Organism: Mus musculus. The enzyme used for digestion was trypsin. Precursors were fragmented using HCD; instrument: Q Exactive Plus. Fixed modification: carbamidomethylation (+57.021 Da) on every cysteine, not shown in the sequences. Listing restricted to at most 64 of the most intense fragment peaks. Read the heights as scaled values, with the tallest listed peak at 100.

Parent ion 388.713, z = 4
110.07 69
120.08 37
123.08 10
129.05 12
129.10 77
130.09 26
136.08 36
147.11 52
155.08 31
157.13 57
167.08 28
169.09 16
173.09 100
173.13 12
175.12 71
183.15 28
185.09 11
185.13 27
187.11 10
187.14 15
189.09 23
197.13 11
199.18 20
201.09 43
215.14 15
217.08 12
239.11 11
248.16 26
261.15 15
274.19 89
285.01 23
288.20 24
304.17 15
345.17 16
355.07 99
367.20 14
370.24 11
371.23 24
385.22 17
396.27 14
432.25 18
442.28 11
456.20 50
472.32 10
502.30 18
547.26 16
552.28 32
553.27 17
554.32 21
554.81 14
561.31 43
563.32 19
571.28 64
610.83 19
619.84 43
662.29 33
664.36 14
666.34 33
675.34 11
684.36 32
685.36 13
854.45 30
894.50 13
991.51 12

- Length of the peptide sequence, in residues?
  Its length is 14 residues.

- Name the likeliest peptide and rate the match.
  IAEMGRPILGEHTK
P(correct): 0.99

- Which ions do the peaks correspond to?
    110.07 imm(H)
  129.10 y1-H2O
  130.09 y1-NH3
  147.11 y1
  157.13 a2
  185.13 b2
  248.16 y2
  345.17 int MGR
  367.20 y3-H2O
  385.22 y3
  553.27 y5-H2O
  554.32 y10(2+)
  571.28 y5
  610.83 y11-H2O(2+)
  619.84 y11(2+)
  684.36 y6
  894.50 y8